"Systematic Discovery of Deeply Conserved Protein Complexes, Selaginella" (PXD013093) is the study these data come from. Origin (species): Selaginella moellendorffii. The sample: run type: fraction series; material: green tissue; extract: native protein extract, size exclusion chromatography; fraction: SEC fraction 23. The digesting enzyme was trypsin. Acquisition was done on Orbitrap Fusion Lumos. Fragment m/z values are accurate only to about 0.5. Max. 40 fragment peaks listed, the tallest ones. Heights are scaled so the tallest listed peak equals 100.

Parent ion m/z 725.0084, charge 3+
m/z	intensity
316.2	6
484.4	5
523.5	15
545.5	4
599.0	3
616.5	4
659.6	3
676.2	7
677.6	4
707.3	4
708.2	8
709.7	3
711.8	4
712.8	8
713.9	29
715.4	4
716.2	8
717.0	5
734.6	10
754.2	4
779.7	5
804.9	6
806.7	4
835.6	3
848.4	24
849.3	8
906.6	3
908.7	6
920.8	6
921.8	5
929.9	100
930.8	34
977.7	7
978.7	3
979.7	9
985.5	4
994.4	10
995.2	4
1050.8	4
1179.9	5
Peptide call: WEYSTRPLYGWGNSGSGQK
Chance of being right: 99%
Molecular formula: C98H137N27O30
Monoisotopic mass: 2172.0025 Da
Intensity explained: 49%
What each peak is:
| m/z | ion |
|---|---|
| 316.2 | b2 |
| 545.5 | y6-H2O |
| 599.0 | b9^2+ |
| 659.6 | y7-H2O |
| 676.2 | y13^2+ |
| 677.6 | y7 |
| 734.6 | y8 |
| 754.2 | y14^2+ |
| 804.9 | y15^2+ |
| 848.4 | y16^2+ |
| 929.9 | y17^2+ |
| 977.7 | y10 |
| 978.7 | y10 13C |
| 994.4 | y18^2+ |